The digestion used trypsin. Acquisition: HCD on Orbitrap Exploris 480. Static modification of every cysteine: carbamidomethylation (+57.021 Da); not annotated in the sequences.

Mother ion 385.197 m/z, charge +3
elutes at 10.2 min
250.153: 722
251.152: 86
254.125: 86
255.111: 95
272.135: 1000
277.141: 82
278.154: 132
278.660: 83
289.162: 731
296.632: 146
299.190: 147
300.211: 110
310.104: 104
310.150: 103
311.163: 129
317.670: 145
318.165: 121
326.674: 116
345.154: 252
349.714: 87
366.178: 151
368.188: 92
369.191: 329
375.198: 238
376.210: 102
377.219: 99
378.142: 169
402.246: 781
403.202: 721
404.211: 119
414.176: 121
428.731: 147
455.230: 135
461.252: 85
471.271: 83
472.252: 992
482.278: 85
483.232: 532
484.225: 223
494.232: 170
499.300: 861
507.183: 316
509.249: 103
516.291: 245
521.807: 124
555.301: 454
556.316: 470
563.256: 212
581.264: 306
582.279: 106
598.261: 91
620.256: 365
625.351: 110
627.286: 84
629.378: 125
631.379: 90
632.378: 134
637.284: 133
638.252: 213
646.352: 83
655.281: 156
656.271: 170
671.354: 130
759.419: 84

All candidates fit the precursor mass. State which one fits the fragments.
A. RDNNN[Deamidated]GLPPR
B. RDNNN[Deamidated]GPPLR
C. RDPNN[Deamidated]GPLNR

Selected: C, RDPNN[Deamidated]GPLNR. b and y ions matched in the spectrum: 1 for A, 1 for B and 11 for C.

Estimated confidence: 90%
Fragment assignments:
250.15  y(4)(2+)
254.13  b(2)-H2O
255.11  b(2)-NH3
272.14  b(2)
289.16  y(2)
369.19  b(3)
402.25  y(3)
482.28  y(4)-NH3
483.23  b(4)
499.30  y(4)
556.32  y(5)
598.26  b(5)
627.29  a(6)
638.25  b(6)-NH3
655.28  b(6)
671.35  y(6)